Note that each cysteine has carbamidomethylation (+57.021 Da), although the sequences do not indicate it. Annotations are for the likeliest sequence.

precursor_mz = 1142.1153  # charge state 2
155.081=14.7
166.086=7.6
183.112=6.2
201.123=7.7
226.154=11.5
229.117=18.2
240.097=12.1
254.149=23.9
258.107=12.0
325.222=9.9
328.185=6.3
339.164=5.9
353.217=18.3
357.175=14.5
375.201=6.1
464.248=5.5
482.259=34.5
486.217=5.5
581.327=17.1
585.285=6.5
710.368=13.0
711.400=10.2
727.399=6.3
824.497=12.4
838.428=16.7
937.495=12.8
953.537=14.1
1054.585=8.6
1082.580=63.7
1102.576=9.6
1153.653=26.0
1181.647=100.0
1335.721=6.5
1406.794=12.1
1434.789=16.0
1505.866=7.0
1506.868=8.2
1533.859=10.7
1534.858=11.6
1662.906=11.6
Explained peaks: [(1181.647, "b11"), (1082.580, "b10"), (482.259, "internal PGVVE"), (1153.653, "a11"), (254.149, "internal VPG"), (353.217, "internal VPGV"), (229.117, "internal EV"), (581.327, "internal PGVVEV"), (1434.789, "b14"), (155.081, "internal PG"), (357.175, "internal VEQ"), (953.537, "b9"), (937.495, "b18-NH3 2+"), (824.497, "b8"), (240.097, "internal EQ-H2O"), (1406.794, "a14"), (258.107, "internal EQ"), (1534.858, "b15 13C"), (1662.906, "b16"), (1533.859, "b15"), (1102.576, "y10"), (1054.585, "a10"), (1506.868, "a15 13C"), (201.123, "internal EV-CO"), (166.086, "y1"), (1505.866, "a15"), (1335.721, "b13"), (328.185, "internal VVE"), (375.201, "y3-H2O"), (339.164, "internal VEQ-H2O"), (486.217, "internal EVEQ")]
Interpretation: AGIERALLEEVPGVVEVEQVF, probable, 90%
Modifications: none; Elemental formula: C103H167N25O33; Calculated mass: 2282.2158 Da; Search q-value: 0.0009; Measured neutral mass: 2282.216 Da; Stretches of unproven order: A1-L8, P12-G13, V17-V20

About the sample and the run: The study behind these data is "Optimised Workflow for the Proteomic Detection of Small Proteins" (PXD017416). In terms of species, the sample is from Bacillus subtilis subsp. subtilis str. 168. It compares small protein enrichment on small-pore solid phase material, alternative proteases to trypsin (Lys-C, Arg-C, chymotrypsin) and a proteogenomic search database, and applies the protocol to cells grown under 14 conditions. Recorded for this sample: strain: 168 trp+; material: cells (intracellular proteins); extract: Lys-C digest; method: Q Exactive, HCD. Digestion of the proteins employed trypsin. Precursors were fragmented using HCD.